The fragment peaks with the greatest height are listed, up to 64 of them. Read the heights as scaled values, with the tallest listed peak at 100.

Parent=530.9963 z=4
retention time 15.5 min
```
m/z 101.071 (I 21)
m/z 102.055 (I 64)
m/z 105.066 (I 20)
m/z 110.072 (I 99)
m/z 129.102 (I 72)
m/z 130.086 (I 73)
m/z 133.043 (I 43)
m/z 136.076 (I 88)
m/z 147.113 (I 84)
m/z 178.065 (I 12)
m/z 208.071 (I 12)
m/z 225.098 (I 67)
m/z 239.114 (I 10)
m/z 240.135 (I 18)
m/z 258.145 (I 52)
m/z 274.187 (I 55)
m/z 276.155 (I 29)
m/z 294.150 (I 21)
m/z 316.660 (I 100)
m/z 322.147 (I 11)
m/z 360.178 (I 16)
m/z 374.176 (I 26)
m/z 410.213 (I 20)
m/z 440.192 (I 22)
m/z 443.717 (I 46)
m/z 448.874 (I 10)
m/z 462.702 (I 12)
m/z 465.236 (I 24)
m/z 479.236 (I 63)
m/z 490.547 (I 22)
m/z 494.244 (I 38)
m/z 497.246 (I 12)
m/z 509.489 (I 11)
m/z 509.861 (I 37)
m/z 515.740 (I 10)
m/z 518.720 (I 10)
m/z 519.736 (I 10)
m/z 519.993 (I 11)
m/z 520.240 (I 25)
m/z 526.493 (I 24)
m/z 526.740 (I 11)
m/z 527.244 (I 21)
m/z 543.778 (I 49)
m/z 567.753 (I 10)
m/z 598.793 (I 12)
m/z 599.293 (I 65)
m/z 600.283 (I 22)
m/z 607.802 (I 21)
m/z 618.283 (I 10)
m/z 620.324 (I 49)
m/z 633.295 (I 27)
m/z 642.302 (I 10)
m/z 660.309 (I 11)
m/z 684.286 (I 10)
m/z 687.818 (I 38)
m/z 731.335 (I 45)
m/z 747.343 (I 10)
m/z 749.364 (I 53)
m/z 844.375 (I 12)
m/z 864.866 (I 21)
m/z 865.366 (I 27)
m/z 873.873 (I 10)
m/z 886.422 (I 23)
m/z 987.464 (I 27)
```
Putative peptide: SHK(+57.02)SYSC(+57.02)QVTHEGSTVEK (prob. 90%)
PTMs: carbamidomethylation on K3 and carbamidomethylation on C7 | Chemical formula: C87H137N27O33S | Calculated monoisotopic mass: 2119.9593 Da | Precursor mass error: -1.5 ppm | Bond coverage: 14 of 17 | Measured neutral mass: 2119.956 Da
What each peak is:
- 147.113: y1
- 276.155: y2
- 620.324: y6
- 749.364: y7
- 886.422: y8
- 443.717: y8++
- 987.464: y9
- 494.244: y9++
- 543.778: y10++
- 607.802: y11++
- 687.818: y12++
- 731.335: y13++
- 225.098: b2
- 410.213: b3
- 497.246: b4
- 660.309: b5
- 747.343: b6
- 374.176: b6++
- 567.753: b9++
- 618.283: b10++
- 873.873: b15++
- 129.102: y1-H2O
- 130.086: y1-NH3
- 258.145: y2-H2O
- 598.793: y11-H2O++
- 599.293: y11-NH3++
- 479.236: b4-H2O
- 642.302: b5-H2O
- 322.147: b5-NH3++
- 864.866: b15-H2O++
- 865.366: b15-NH3++
- 526.493: p-H2O++++
- 526.740: p-NH3++++
- 239.114: internal TH
- 101.071: imm(Q)
- 102.055: imm(E)
- 110.072: imm(H)
- 133.043: imm(C(cam))
- 136.076: imm(Y)

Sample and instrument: Derived from Macaca mulatta. Conditions of this sample: material: cerebrospinal fluid. Enzyme used for proteolysis: trypsin. Spectra from Q Exactive, fragmentation method HCD.